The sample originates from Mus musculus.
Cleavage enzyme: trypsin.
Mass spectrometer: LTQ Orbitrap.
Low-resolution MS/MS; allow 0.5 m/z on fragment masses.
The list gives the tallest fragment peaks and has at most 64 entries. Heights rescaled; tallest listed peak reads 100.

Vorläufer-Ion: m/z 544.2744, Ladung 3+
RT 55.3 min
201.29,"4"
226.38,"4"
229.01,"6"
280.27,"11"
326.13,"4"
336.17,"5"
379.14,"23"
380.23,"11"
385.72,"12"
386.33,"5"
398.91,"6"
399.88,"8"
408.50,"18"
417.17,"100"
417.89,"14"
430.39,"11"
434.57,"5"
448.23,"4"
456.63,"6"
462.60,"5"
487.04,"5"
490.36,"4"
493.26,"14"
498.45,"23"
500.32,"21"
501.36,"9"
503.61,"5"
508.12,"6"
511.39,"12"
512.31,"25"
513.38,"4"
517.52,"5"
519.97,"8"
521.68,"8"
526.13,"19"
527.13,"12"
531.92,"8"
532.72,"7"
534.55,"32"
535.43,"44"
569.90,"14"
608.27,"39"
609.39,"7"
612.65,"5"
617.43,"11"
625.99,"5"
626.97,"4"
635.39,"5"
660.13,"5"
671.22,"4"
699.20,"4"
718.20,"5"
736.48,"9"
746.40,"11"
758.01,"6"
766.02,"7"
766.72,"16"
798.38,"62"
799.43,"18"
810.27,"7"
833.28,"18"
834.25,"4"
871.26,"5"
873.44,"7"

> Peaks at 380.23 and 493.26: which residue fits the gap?
Gap: 113.03 | Match: leucine or isoleucine (L/I) | Residue mass: 113.08

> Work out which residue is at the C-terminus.
Arginine [R].

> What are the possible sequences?
VPDHWYPQDLQAR(+6)
Confidence: confident, 99%

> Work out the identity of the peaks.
{"380.23": "y(3)", "493.26": "y(4)", "608.27": "y(5)", "736.48": "y(6)", "833.28": "y(7)", "417.17": "y(7)^2", "766.72": "y(12)^2", "635.39": "b(5)", "798.38": "b(6)", "448.23": "b(7)^2", "512.31": "b(8)^2", "569.90": "b(9)^2", "617.43": "b(10)-H2O^2", "609.39": "y(5)+i", "799.43": "b(6)+i", "834.25": "y(7)+i"}

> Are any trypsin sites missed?
None were missed.